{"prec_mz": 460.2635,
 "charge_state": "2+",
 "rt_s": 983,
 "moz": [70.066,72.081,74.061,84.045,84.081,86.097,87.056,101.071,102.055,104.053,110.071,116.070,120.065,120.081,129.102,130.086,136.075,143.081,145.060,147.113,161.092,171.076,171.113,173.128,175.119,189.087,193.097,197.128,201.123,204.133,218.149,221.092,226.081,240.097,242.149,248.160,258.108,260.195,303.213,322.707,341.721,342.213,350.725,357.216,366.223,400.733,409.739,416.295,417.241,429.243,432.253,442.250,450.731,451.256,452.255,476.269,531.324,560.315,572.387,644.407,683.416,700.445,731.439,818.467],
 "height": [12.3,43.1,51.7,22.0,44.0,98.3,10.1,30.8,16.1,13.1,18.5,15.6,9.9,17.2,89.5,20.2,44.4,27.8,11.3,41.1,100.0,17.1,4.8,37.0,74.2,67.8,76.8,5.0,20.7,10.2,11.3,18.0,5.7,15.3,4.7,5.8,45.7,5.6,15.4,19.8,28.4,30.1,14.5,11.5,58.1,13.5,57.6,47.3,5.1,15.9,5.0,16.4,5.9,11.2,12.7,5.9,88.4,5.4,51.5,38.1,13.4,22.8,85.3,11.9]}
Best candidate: TSSIDLKR (0.99)
Molecular formula: C38H70N12O14
Theoretical neutral mass: 918.5134 Da
Share of listed intensity explained: 55%
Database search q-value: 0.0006
Measured neutral mass: 918.512 Da
Order not fixed by the main ion series: none
Fragment matches: 175.119 = y1, 303.213 = y2, 416.295 = y3, 531.324 = y4, 644.407 = y5, 322.707 = y5 2+, 731.439 = y6, 366.223 = y6 2+, 818.467 = y7, 409.739 = y7 2+, 189.087 = b2, 357.216 = y6-H2O 2+, 400.733 = y7-H2O 2+, 171.076 = b2-H2O, 258.108 = b3-H2O, 74.061 = a1, 161.092 = a2, 451.256 = p-H2O 2+, 173.128 = int. SI-CO, 201.123 = int. SI, 84.081 = imm(K-NH3), 86.097 = imm(L/I)

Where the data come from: Protein cleavage by trypsin.